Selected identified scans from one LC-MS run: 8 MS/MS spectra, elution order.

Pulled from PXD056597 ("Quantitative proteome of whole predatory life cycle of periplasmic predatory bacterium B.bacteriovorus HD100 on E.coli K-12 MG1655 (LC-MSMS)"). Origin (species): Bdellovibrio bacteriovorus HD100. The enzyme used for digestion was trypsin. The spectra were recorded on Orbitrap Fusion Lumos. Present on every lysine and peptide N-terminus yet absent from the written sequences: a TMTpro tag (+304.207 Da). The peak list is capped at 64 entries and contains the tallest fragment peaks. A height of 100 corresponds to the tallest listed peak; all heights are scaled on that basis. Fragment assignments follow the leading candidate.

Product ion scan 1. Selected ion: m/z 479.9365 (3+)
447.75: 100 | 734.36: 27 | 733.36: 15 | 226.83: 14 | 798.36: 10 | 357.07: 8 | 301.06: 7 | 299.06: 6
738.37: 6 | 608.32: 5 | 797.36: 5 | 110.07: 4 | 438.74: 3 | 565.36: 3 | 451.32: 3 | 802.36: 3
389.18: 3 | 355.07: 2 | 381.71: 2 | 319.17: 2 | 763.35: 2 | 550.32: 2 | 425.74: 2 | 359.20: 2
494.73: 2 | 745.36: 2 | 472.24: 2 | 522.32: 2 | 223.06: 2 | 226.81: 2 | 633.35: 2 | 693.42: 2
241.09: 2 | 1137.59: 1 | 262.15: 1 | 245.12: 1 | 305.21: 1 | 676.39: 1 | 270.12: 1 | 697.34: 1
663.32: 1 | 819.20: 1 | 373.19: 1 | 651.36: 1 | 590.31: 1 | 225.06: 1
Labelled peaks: {"y1 +K": 451.32, "y2 +N": 565.36, "y3 +Q": 693.42, "b3 +ESS": 608.32, "b4²⁺ +H": 373.19, "y3-NH3": 676.39, "b3-H2O": 590.31, "Imm-H": 110.07, "cleaved tag": 305.21}
Leading candidate: ESSHQNK
Confidence in the match: probable

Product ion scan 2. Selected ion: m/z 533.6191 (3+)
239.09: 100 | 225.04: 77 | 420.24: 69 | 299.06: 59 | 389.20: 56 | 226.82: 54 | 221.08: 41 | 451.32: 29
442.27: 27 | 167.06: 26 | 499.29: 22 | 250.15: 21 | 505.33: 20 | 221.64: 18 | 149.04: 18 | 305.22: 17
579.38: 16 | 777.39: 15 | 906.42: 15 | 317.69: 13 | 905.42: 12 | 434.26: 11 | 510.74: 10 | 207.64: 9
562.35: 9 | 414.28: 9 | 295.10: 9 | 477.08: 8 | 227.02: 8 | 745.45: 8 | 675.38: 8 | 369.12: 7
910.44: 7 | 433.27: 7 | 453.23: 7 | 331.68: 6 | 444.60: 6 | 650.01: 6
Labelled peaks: {"y1 +K": 451.32, "y2 +Q": 579.38, "b1 +H": 442.27, "b1²⁺": 221.64, "b2 +G": 499.29, "b2²⁺": 250.15, "b3²⁺ +Y": 331.68, "b4 +D": 777.39, "b4²⁺": 389.20, "b5²⁺ +Q": 453.23, "b6²⁺ +D": 510.74, "y2-NH3": 562.35, "a1": 414.28, "cleaved tag": 305.22}
Leading candidate: HGYDQDQK
Confidence in the match: secure

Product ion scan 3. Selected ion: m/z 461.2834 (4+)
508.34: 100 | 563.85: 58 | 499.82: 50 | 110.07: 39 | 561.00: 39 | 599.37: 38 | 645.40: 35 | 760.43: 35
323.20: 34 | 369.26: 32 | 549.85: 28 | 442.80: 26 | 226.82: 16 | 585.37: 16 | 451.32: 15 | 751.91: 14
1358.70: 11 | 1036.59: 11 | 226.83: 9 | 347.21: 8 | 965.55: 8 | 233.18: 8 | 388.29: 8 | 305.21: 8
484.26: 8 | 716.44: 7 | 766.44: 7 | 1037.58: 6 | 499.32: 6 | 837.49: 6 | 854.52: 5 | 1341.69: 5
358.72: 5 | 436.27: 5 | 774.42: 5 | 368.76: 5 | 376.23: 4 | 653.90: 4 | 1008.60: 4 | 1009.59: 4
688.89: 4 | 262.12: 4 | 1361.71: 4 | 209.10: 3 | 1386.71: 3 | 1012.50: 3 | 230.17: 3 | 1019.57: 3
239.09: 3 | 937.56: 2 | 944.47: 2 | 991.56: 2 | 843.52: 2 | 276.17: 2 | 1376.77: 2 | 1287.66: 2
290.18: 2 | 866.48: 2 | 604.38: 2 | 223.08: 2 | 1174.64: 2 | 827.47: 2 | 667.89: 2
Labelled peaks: {"y1 +K": 451.32, "y2 +G": 508.34, "y3 +H": 645.40, "y3²⁺": 323.20, "y4 +A": 716.44, "y4²⁺": 358.72, "b1²⁺ +K": 369.26, "b2²⁺ +F": 442.80, "b3²⁺ +N": 499.82, "b4²⁺ +Q": 563.85, "b5²⁺ +A": 599.37, "b6²⁺ +H": 667.89, "y5-NH3": 827.47, "internal-AH": 209.10, "internal-FN": 262.12, "Imm-H": 110.07, "cleaved tag": 305.21}
Leading candidate: KFNQAHGK
Confidence in the match: secure

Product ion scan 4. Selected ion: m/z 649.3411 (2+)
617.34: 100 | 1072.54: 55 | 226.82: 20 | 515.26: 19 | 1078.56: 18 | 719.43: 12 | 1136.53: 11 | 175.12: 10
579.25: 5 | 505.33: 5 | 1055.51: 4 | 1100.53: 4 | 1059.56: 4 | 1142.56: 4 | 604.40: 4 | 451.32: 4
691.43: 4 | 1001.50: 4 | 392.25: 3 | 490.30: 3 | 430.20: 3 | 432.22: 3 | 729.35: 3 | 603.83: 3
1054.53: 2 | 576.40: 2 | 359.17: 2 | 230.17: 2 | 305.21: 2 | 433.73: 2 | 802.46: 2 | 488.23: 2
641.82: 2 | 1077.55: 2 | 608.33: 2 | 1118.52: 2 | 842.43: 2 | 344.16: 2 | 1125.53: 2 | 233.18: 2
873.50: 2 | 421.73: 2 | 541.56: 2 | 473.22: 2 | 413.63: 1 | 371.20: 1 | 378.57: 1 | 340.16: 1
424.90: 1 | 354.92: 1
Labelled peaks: {"y1 +R": 175.12, "y4 +AAD": 432.22, "y5 +M[+15.9949]": 579.25, "b1 +S": 392.25, "b2 +L": 505.33, "b3 +V": 604.40, "b4 +D": 719.43, "y3-NH3": 344.16, "y5-CH4SO": 515.26, "y7-CH4SO": 729.35, "y8-CH4SO": 842.43, "b5-CH4SO": 802.46, "b6-CH4SO": 873.50, "b8-CH4SO": 1059.56, "a3": 576.40, "a4": 691.43, "p-CH4SO²⁺": 617.34, "cleaved tag": 305.21}
Leading candidate: SLVDM[+15.9949]AADR
Confidence in the match: probable

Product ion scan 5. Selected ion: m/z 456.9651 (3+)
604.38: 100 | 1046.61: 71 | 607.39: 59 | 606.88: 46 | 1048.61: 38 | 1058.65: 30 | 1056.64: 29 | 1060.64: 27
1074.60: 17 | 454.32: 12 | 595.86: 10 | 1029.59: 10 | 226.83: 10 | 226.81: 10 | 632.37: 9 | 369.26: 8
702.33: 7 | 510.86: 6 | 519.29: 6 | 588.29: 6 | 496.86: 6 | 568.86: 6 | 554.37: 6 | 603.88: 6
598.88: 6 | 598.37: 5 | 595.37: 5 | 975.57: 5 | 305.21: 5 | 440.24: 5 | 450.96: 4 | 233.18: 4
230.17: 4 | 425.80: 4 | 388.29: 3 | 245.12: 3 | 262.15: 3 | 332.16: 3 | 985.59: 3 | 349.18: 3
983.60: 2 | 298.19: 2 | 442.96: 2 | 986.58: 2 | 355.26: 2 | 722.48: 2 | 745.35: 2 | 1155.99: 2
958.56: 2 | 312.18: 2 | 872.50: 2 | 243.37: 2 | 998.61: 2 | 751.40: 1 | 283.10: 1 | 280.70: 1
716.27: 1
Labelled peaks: {"y2 +SR": 262.15, "y3 +S": 349.18, "y5 +GL": 519.29, "y6 +L": 632.37, "b1²⁺ +K": 369.26, "b2²⁺ +L": 425.80, "b3²⁺ +G": 454.32, "b4²⁺ +L": 510.86, "b5²⁺ +S": 554.37, "y2-NH3": 245.12, "y3-NH3": 332.16, "p-H2O³⁺": 450.96, "cleaved tag": 305.21}
Leading candidate: KLGLSSR
Confidence in the match: probable

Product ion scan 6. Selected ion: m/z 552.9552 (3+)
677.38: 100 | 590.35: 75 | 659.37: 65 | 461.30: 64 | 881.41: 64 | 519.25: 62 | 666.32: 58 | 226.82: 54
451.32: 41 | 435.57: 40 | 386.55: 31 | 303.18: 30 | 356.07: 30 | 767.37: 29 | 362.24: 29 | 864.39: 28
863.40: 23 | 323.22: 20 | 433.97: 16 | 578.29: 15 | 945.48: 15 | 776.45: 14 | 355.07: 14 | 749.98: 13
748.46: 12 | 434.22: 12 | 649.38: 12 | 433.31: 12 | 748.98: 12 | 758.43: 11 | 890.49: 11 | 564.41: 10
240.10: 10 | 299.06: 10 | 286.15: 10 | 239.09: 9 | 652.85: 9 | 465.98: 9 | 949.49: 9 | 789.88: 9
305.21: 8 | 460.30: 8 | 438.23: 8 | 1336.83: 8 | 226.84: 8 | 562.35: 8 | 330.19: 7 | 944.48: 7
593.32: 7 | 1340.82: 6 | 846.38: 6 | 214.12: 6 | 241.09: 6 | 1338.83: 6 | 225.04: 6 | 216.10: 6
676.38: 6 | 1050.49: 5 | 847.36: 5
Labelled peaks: {"y2 +QR": 303.18, "y4 +SE": 519.25, "y5 +F": 666.32, "y6 +T": 767.37, "y7 +N": 881.41, "b1 +G": 362.24, "b2 +V": 461.30, "b3 +E": 590.35, "b4 +S": 677.38, "b5 +V": 776.45, "b6 +N": 890.49, "y2-NH3": 286.15, "y7-H2O": 863.40, "y7-NH3": 864.39, "y9-NH3": 1050.49, "b4-H2O": 659.37, "b5-H2O": 758.43, "a2": 433.31, "a3": 562.35, "a4": 649.38, "a5": 748.46, "internal-VN": 214.12, "internal-NT": 216.10, "cleaved tag": 305.21}
Leading candidate: GVESVNTFSEQR
Confidence in the match: secure

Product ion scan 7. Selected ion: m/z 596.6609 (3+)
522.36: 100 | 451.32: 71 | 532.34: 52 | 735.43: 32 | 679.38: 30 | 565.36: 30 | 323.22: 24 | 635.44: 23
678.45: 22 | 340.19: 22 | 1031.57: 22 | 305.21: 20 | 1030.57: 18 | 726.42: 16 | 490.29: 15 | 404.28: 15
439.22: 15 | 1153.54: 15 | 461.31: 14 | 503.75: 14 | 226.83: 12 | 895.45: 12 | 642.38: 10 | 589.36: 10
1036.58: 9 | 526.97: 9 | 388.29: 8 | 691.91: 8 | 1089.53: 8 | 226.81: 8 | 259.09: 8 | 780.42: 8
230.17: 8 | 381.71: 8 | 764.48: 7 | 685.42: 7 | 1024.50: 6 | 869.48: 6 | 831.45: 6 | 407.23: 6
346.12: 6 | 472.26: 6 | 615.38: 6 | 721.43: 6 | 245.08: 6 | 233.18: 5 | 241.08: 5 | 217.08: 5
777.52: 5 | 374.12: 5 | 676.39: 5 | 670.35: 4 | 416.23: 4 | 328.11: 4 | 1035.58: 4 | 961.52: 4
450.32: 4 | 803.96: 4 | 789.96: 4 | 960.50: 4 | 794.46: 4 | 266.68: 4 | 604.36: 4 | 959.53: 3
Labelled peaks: {"y1 +K": 451.32, "y2 +A": 522.36, "y3 +I": 635.44, "y4 +E": 764.48, "b1 +V": 404.28, "b2 +G": 461.31, "b3 +A": 532.34, "b4 +M[+15.9949]": 679.38, "b5 +T": 780.42, "b6 +D": 895.45, "b7 +E": 1024.50, "b8 +E": 1153.54, "b4-CH4SO": 615.38, "b6-CH4SO": 831.45, "b7-CH4SO": 960.50, "internal-TD": 217.08, "internal-EE-H2O": 241.08, "internal-DE": 245.08, "internal-EE": 259.09, "internal-TDE-H2O": 328.11, "internal-TDE": 346.12, "internal-DEE": 374.12, "cleaved tag": 305.21}
Leading candidate: VGAM[+15.9949]TDEEIAK
Confidence in the match: secure

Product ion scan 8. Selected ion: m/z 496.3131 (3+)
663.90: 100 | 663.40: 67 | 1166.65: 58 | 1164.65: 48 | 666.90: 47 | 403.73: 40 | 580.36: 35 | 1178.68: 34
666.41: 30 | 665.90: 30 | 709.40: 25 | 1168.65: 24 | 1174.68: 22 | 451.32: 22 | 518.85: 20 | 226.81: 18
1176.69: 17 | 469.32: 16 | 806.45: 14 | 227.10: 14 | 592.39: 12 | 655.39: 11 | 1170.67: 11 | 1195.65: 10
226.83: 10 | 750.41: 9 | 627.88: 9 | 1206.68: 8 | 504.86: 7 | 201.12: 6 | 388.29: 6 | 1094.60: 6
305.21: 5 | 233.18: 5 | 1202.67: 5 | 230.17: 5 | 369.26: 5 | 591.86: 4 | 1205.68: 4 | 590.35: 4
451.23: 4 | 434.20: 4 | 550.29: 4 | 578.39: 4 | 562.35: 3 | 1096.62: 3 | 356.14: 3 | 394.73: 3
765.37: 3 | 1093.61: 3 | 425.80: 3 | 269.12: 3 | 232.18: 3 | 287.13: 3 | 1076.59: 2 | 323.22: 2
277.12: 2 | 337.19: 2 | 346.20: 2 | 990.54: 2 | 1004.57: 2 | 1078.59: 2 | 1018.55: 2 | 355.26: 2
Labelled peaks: {"y3 +FER": 451.23, "y4 +V": 550.29, "y6 +LS": 750.41, "b1²⁺ +K": 369.26, "b2²⁺ +L": 425.80, "b3²⁺ +S": 469.32, "b4²⁺ +V": 518.85, "b5²⁺ +F": 592.39, "y2-NH3": 287.13, "y3-NH3": 434.20, "cleaved tag": 305.21}
Leading candidate: KLSVFER
Confidence in the match: probable